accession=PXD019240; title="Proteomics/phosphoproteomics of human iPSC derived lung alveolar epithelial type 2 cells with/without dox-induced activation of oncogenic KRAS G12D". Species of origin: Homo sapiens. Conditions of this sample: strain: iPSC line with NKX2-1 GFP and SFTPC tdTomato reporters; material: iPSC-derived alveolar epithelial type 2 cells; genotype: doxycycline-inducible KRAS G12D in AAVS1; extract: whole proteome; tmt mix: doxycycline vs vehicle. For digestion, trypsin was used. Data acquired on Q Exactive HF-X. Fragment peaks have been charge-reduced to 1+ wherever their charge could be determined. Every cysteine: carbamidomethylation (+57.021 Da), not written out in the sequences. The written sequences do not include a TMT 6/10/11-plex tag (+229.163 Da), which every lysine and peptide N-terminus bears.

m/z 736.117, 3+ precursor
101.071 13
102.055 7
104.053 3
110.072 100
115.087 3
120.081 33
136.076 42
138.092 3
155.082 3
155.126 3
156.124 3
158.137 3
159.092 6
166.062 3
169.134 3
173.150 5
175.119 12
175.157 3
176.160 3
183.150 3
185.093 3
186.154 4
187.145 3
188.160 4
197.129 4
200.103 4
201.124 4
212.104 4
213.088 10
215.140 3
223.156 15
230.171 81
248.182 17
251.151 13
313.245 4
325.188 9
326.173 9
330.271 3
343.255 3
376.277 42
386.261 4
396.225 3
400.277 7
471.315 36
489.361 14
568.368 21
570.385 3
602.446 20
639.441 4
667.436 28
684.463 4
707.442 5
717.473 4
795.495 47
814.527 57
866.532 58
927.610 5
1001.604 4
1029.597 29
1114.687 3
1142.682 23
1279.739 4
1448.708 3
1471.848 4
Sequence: GLAPVQAYLHIPDIIK
Est. probability: 99%
Runners-up: none
Modifications: only the fixed ones
Chemical formula: C99[13C]8H174N22[15N]2O25
Cleavages seen: 14 of 15
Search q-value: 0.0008
Source protein: Pyruvate carboxylase, mitochondrial (PC, P11498)
Taxon: Homo sapiens
Fragment assignments: 376.277 y1+, 489.361 y2+, 602.446 y3+, 717.473 y4+, 814.527 y5+, 927.610 y6+, 400.277 b2+, 471.315 b3+, 568.368 b4+, 667.436 b5+, 795.495 b6+, 866.532 b7+, 1029.597 b8+, 1142.682 b9+, 1279.739 b10+, 639.441 a5+, 1001.604 a8+, 1114.687 a9+, 169.134 internal PV-CO, 185.093 internal PD-CO, 197.129 internal PV, 200.103 internal QA, 213.088 internal PD, 223.156 internal LH-CO, 251.151 internal LH, 325.188 internal PVQ, 326.173 internal IPD, 396.225 internal APVQ, 101.071 imm(Q), 110.072 imm(H), 136.076 imm(Y), 230.171 whole tag